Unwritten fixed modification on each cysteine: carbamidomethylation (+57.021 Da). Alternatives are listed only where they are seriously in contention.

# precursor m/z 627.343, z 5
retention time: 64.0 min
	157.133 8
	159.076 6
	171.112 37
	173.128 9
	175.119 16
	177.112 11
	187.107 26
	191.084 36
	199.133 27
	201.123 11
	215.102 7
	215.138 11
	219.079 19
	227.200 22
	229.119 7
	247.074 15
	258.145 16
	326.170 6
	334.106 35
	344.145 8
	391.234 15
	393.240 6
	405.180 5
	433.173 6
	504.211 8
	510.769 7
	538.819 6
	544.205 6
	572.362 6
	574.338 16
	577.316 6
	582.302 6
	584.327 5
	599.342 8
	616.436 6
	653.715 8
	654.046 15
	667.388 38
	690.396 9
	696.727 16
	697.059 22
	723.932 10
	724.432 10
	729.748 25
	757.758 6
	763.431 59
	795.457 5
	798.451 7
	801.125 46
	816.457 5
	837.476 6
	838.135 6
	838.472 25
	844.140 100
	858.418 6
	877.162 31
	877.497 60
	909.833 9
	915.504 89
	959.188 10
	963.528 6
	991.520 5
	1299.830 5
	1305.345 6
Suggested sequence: VASMDVELTVEERNLLSVAYKNVIGARR
Estimated confidence: 0.99
Elemental formula: C135H230N40O43S; Matched intensity: 78%; Bond coverage: 17 of 27; Observed mass: 3131.679 Da
Explained peaks: y1 (175.119), y5 (572.362), y7 2+ (393.240), y9 2+ (538.819), y10 2+ (574.338), y12 2+ (667.388), y13 2+ (723.932), y17 3+ (653.715), y18 3+ (696.727), y19 3+ (729.748), y20 3+ (763.431), y21 3+ (801.125), y22 3+ (844.140), y23 3+ (877.162), y24 3+ (915.504), y25 3+ (959.188), b2 (171.112), b3 (258.145), b5 (504.211), int(AS) (159.076), int(TV-CO) (173.128), int(SV) (187.107), int(SM-CO) (191.084), int(TV) (201.123), int(DV) (215.102), int(LT) (215.138), int(SM) (219.079), int(VE) (229.119), int(MD) (247.074), int(SMD) (334.106), int(DVE) (344.145), int(SMDV) (433.173), y17 3+ isotope (654.046), y18 3+ isotope (697.059), y13 2+ isotope (724.432), y23 3+ isotope (877.497)

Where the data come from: Source organism: Drosophila melanogaster. Experimental condition: material: ovary; extract: streptavidin-enriched biotinylated peptides. Proteolysis: trypsin. Data were collected with HCD fragmentation on Orbitrap Eclipse.